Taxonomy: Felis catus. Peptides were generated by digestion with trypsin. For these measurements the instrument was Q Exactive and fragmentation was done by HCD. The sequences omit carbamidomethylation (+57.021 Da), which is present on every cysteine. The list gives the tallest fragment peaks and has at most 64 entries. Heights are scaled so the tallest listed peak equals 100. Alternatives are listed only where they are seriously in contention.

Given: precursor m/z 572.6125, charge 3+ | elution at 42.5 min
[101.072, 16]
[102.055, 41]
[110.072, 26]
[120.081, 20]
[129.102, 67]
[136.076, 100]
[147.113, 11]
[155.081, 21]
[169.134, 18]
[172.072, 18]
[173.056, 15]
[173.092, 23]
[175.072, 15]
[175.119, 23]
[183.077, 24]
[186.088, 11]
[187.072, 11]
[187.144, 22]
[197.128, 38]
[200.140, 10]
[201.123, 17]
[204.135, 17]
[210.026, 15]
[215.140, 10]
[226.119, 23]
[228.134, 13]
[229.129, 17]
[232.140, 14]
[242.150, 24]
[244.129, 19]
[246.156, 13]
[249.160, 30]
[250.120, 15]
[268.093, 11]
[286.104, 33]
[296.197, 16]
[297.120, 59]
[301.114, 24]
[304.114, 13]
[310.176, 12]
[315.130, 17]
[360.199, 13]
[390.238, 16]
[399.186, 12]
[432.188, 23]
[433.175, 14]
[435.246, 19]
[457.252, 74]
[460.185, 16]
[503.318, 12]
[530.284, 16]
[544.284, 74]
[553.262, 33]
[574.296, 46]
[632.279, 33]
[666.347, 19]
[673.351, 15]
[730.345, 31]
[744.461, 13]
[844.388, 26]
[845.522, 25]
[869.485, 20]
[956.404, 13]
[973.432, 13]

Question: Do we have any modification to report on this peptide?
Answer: Negative.

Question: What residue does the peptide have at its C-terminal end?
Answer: It is arginine (R).

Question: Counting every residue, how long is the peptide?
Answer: The peptide has 16 residues.

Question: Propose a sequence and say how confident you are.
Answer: {"DSTIQVVENGESPQGR": 0.99}

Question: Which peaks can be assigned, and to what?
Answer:
101.072  imm(Q)
102.055  imm(E)
175.072  a2
175.119  y1
229.129  y4^2+
232.140  y2
286.104  b3-H2O
301.114  int ENG
304.114  b3
360.199  y3
399.186  b4-H2O
457.252  y4
544.284  y5
730.345  y7
844.388  y8
956.404  y9-NH3
973.432  y9